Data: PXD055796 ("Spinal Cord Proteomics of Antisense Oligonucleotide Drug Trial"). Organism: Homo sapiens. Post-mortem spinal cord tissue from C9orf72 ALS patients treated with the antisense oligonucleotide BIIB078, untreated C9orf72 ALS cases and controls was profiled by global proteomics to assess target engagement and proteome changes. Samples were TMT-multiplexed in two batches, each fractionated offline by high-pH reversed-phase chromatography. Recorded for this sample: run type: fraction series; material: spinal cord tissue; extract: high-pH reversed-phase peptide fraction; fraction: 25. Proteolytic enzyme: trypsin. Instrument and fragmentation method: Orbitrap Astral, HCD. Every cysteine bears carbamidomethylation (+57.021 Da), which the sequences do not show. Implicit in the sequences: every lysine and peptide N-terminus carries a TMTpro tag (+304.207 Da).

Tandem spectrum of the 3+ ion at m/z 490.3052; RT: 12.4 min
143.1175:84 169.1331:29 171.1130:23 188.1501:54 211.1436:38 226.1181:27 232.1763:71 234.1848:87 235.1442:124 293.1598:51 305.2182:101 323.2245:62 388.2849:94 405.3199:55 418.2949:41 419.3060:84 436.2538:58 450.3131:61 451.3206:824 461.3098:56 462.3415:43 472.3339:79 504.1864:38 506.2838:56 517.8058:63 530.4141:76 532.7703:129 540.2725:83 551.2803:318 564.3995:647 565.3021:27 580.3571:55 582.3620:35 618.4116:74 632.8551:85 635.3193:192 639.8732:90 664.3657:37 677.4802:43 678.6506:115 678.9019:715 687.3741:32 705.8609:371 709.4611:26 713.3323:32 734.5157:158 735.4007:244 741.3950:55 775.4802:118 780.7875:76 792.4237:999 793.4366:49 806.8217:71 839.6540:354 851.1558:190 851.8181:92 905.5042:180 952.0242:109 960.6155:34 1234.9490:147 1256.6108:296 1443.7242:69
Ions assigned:
m/z 451.3206: y1 +K
m/z 564.3995: y2 +L
m/z 677.4802: y3 +L
m/z 734.5157: y4 +G
m/z 436.2538: b1 +M
m/z 551.2803: b2 +D
m/z 664.3657: b3 +L
m/z 735.4007: b4 +A
m/z 792.4237: b5 +G
m/z 905.5042: b6 +L
m/z 143.1175: int GL-CO
m/z 171.1130: int GL
ID: MDLAGLLK (0.99)
Formula: C54[13C]14H119N11[15N]4O17S
Precursor error: -2.9 ppm
Bond coverage: 7 of 7
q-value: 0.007
From protein: 1-acyl-sn-glycerol-3-phosphate acyltransferase delta (AGPAT4, Q9NRZ5)
Taxon: Homo sapiens
Order taken from the database: none